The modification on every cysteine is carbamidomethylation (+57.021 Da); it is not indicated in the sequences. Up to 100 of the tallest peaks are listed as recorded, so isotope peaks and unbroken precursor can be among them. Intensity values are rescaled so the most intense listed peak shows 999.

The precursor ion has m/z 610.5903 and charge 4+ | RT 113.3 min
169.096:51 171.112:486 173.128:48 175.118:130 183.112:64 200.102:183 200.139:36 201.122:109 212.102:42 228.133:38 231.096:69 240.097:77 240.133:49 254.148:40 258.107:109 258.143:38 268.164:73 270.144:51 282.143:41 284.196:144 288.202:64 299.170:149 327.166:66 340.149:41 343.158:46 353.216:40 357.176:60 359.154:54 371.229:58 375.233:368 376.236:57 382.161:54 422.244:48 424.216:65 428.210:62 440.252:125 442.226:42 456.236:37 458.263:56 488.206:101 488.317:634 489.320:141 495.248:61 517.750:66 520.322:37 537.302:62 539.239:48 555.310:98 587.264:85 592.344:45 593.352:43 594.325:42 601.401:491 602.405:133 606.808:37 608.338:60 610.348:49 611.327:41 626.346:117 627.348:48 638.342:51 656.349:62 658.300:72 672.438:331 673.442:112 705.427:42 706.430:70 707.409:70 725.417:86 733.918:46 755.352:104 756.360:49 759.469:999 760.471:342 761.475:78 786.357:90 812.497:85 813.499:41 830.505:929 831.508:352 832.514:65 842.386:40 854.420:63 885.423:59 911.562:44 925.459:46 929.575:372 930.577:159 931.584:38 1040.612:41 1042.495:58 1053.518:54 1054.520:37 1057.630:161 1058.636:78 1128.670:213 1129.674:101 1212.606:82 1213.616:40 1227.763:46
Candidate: AVLSSPAVTEQEVAQVASAILSLR, 0.99
Theoretical neutral mass: 2438.3381 Da | Error: -2.4 ppm | Explained intensity: 82% | Bond coverage: 19 of 23 | From protein: Laminin subunit beta-3 (LAMB3, Q13751) | Taxon: Homo sapiens | Residues the ladder does not order: A1-V2, T9-E12
Assignments: [(175.118, "y1"), (288.202, "y2"), (375.233, "y3"), (488.317, "y4"), (601.401, "y5"), (672.438, "y6"), (759.469, "y7"), (830.505, "y8"), (929.575, "y9"), (1057.630, "y10"), (1128.670, "y11"), (171.112, "b2"), (284.196, "b3"), (371.229, "b4"), (458.263, "b5"), (555.310, "b6"), (626.346, "b7"), (725.417, "b8"), (1212.606, "b12"), (812.497, "y8-18"), (911.562, "y9-18"), (1040.612, "y10-17"), (733.918, "y14-18^2"), (353.216, "b4-18"), (440.252, "b5-18"), (537.302, "b6-18"), (608.338, "b7-18"), (707.409, "b8-18"), (169.096, "int(PA)"), (173.128, "int(LS-28)"), (183.112, "int(LS-18)"), (200.102, "int(AQ)"), (200.139, "int(QV-28)"), (201.122, "int(LS)"), (228.133, "int(QV)"), (231.096, "int(TE)"), (240.097, "int(EQ-18)"), (240.133, "int(VAS-18)"), (258.107, "int(EQ)"), (258.143, "int(VAS)"), (268.164, "int(PAV)"), (299.170, "int(VAQ)"), (343.158, "int(SSPA)"), (357.176, "int(QEV)"), (359.154, "int(TEQ)"), (428.210, "int(QEVA)"), (376.236, "y3 isotope"), (489.320, "y4 isotope"), (602.405, "y5 isotope"), (627.348, "b7 isotope"), (673.442, "y6 isotope"), (760.471, "y7 isotope"), (761.475, "y7 2nd isotope"), (813.499, "y8-18 isotope"), (831.508, "y8 isotope"), (832.514, "y8 2nd isotope"), (930.577, "y9 isotope"), (931.584, "y9 2nd isotope"), (1058.636, "y10 isotope"), (1129.674, "y11 isotope"), (1213.616, "b12 isotope")]

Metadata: The sample was prepared from Homo sapiens. Sample conditions: material: lung tissue; clinical group: lung adenocarcinoma tumor; method: nanoLC-MS/MS, Q Exactive Plus, data-dependent, label-free. The protein sample was treated with trypsin for digestion. Note that fragmentation was by HCD.